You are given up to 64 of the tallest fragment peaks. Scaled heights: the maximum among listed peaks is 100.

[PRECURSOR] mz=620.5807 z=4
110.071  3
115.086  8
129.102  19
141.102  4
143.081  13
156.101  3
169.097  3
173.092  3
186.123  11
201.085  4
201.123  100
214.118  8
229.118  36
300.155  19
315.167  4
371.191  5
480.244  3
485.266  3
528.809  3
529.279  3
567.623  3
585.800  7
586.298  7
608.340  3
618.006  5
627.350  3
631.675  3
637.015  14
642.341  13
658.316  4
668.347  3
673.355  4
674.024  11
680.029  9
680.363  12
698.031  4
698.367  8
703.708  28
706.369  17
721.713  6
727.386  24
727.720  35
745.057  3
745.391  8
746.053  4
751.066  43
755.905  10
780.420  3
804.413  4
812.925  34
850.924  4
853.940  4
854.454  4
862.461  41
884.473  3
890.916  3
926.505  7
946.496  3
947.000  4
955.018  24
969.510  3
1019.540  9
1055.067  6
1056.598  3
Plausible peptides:
* DIAAAEGKVNVQINGTWHRFPR - 99%
PTMs: none
Chemical formula: C110H171N35O31
Monoisotopic mass: 2478.2880 Da
Share of listed intensity explained: 82%
Bond coverage: 12 of 21
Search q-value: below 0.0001
Residues the ladder does not order: D1-I2, N14-R22
Ion assignments:
110.071  imm H
115.086  internal AA-CO
143.081  internal AA
173.092  internal AE-CO
186.123  internal GK
201.085  internal AE
201.123  a2
214.118  internal VN
229.118  b2
300.155  b3
315.167  internal EGK
371.191  b4
480.244  internal WHR
585.800  y9²⁺
586.298  y9²⁺ isotope
618.006  y15³⁺
637.015  y16³⁺
642.341  y10²⁺
680.029  y17³⁺
680.363  y17³⁺ isotope
703.708  y18³⁺
706.369  y11²⁺
727.386  y19³⁺
727.720  y19³⁺ isotope
751.066  y20³⁺
755.905  y12²⁺
804.413  y13-NH3²⁺
812.925  y13²⁺
853.940  y14-NH3²⁺
862.461  y14²⁺
926.505  y15²⁺
946.496  y16-NH3²⁺
947.000  y16-NH3²⁺ isotope
955.018  y16²⁺
1019.540  y17²⁺
1055.067  y18²⁺

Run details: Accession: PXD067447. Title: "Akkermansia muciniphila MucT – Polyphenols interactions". The sample under study is from Akkermansia muciniphila ATCC BAA-835. Conditions of this sample: strain: MucT (ATCC BAA-835); material: cells; medium: basal medium; treatment: vehicle control; time: 21 h. Cleavage enzyme: trypsin. The instrument in this experiment was Orbitrap Exploris 480; ions were fragmented by HCD.